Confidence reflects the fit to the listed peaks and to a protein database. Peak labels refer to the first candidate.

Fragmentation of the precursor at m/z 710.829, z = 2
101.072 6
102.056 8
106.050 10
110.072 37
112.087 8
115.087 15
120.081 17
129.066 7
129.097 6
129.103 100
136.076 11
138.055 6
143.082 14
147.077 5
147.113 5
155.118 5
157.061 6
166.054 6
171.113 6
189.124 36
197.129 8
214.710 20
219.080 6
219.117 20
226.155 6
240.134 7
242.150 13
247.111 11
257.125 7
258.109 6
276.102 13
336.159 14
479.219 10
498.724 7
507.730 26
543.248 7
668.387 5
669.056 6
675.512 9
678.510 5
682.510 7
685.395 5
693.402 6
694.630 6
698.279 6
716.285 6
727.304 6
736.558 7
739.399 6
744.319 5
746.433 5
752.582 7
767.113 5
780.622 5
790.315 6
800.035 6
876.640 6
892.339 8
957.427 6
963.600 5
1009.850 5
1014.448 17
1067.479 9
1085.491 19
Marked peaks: Q immonium (101.072), E immonium (102.056), a2 (115.087), b2 (143.082), y2-H2O (171.113), y2 (189.124), b3 (242.150), internal-AGE (258.109), internal-GAM[Oxidation] (276.102), y3 (336.159), b11 (957.427), b12 (1014.448), b13-H2O (1067.479), b13 (1085.491)
Best hit: AAVGGSAGEQEGAM[Oxidation]VA
Assignment confidence: 90%
Molecular formula: C56H93N17O24S; Protein: Heterogeneous nuclear ribonucleoprotein D0 (HNRNPD, Q14103); Location: 17-32; Species: Homo sapiens

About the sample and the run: Source organism: Homo sapiens. Protease digestion: not performed. Spectra were recorded on Q Exactive HF using HCD fragmentation.